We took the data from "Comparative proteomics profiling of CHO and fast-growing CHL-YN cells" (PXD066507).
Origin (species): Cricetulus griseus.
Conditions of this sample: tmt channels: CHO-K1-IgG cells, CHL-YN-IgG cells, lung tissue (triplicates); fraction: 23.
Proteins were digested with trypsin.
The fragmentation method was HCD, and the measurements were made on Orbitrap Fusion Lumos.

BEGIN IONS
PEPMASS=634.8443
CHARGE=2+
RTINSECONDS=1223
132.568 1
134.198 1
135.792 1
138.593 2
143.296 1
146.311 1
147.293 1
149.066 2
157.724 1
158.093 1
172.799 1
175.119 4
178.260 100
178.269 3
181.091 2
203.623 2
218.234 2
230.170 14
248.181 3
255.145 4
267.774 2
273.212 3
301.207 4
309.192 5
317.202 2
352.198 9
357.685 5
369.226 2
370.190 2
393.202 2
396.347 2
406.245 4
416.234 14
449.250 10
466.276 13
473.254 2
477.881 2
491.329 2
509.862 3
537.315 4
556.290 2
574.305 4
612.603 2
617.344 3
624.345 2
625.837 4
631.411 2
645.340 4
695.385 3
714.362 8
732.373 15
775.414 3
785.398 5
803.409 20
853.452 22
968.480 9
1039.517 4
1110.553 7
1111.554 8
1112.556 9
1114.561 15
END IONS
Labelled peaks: 853.45 (y9) | 803.41 (b7) | 732.37 (b6) | 230.17 (cleaved tag) | 416.23 (b2) | 466.28 (y4) | 449.25 (y4-17) | 968.48 (y10) | 352.20 (y3-17) | 714.36 (b6-18) | 785.40 (b7-18) | 301.21 (b1) | 574.31 (b4) | 537.32 (y5) | 255.15 (y2-17) | 625.84 (parent-18^2) | 645.34 (b5) | 175.12 (y1) | 273.21 (a1) | 775.41 (a7) | 695.39 (y7) | 617.34 (a5) | 624.35 (y6) | 556.29 (b4-18) | 473.25 (b3) | 369.23 (y3) | 158.09 (y1-17)
Best match: [+229.1629]-ADGTASAPPPR
Match confidence: confident
Precursor error: +1.3 ppm
Share of listed intensity explained: 48%
Cleavages seen: 9 of 10
Observed mass: 1267.674 Da